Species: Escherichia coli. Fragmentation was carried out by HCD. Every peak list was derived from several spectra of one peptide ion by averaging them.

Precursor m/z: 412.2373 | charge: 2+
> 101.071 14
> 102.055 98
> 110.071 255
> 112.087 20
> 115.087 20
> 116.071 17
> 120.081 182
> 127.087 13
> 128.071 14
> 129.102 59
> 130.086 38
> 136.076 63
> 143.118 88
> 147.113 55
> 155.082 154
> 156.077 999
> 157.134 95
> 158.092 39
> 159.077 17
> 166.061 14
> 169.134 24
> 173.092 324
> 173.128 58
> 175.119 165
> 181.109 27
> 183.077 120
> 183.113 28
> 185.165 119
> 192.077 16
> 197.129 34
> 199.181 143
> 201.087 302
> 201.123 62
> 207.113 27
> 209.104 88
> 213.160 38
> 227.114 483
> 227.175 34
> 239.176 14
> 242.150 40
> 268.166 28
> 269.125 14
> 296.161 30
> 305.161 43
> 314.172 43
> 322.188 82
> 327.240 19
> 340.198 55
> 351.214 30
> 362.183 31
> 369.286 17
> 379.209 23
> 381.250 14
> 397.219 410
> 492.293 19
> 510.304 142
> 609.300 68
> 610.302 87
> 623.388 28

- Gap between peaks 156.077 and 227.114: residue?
  The observed gap, 71.037, agrees with the residue mass of alanine (A), 71.037.

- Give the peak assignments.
  156.08: y1 +H
227.11: y2 +A
340.20: y3 +L
397.22: y4 +G
510.30: y5 +I
623.39: y6 +L
201.09: b2 +EA
314.17: b3 +L
209.10: y2-18
322.19: y3-18
379.21: y4-18
183.08: b2-18
296.16: b3-18
102.06: a1
173.09: a2
199.18: int(LI-28)
227.18: int(LI)
242.15: int(GLA)
110.07: imm H

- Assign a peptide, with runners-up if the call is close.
  EALIGLAH
Assignment confidence: secure

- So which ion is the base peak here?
  m/z 156.077 corresponds to y1, i.e. the last residue (H), charge 1+.

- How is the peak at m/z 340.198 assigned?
  m/z 340.198 is assigned as y3, that is, the last 3 residues (LAH), charge 1+.

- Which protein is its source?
  Octaprenyl diphosphate synthase (ispB, P0AD57), residues 309 to 316.

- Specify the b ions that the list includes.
  b2 and b3.